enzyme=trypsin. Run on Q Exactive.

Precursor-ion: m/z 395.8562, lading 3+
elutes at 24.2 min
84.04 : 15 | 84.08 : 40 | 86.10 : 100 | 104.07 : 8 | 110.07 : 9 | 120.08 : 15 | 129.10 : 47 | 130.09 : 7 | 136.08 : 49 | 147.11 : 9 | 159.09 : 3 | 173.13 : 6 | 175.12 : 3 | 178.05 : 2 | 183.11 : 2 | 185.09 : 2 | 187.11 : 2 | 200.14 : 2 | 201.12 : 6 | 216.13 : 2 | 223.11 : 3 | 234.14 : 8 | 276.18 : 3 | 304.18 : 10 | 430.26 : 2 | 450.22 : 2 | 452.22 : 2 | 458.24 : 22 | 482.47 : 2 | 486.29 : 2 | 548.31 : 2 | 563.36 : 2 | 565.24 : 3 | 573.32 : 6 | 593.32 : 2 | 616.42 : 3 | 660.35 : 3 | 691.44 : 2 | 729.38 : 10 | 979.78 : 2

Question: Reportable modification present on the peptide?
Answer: No, none.

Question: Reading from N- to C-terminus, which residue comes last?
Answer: K, lysine.

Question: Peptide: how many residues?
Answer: Its length is 10 residues.

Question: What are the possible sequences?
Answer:
- RFPGYDSESK - 99%

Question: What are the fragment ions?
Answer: 84.04 (imm. E-H2O); 84.08 (imm. K-NH3); 120.08 (imm. F); 129.10 (y1-H2O); 130.09 (y1-NH3); 136.08 (imm. Y); 147.11 (y1); 216.13 (y2-H2O); 234.14 (y2); 276.18 (a2); 304.18 (b2); 430.26 (a4); 450.22 (y4); 458.24 (b4); 565.24 (y5)

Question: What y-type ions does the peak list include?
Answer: y1, y2, y4 and y5.